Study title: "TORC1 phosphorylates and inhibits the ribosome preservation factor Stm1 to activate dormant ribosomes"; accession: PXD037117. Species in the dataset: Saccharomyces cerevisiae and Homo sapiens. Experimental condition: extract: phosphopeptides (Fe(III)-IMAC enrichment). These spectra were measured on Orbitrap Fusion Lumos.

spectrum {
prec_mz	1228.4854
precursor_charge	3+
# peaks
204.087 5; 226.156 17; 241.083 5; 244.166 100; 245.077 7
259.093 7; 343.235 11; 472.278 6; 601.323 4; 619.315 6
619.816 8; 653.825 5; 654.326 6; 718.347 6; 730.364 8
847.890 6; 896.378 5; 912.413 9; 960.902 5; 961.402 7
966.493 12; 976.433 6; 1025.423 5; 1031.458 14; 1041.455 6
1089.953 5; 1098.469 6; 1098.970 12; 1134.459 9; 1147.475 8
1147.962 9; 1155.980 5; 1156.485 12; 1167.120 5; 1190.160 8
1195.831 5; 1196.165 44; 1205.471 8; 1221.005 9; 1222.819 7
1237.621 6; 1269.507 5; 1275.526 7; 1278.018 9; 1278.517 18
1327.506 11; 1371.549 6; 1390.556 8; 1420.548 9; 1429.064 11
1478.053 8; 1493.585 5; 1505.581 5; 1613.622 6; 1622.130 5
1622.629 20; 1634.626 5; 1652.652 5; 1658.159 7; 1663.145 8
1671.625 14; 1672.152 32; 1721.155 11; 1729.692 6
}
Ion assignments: 226.156: y2-18, 241.083: EE-18 internal, 244.166: y2, 245.077: ED internal, 259.093: EE internal, 343.235: y3, 472.278: y4, 601.323: y5, 619.315: b11^2, 619.816: b11^2 isotope, 653.825: b12-98^2, 654.326: b12-98^2 isotope, 718.347: b13-98^2, 730.364: y6, 896.378: b15^2, 960.902: b16^2, 961.402: b16^2 isotope, 966.493: b9, 976.433: b17-98^2, 1025.423: b17^2, 1031.458: y9, 1089.953: b18^2, 1098.469: b19-98^2, 1098.970: b19-98^2 isotope, 1155.980: b20-98^2, 1156.485: b20-98^2 isotope, 1195.831: precursor-98^3, 1222.819: precursor-17^3, 1237.621: b11, 1275.526: y11, 1278.018: b22-98^2, 1278.517: b22-98^2 isotope, 1390.556: y12, 1505.581: y13, 1622.130: b28-98^2, 1634.626: y14
Putative peptide: KGPPTQELDRDS(ph)EEEEEEDDEDGEDEEEVPK (almost certain, 99%)
Chemical formula: C144H220N37O74P; Monoisotopic mass: 3682.4327 Da; Precursor neutral mass: 3682.434 Da; Order not shown by the fragments: K1-D9, R10-D11, S12-E15, E21-D22, G23-D25, P30-K31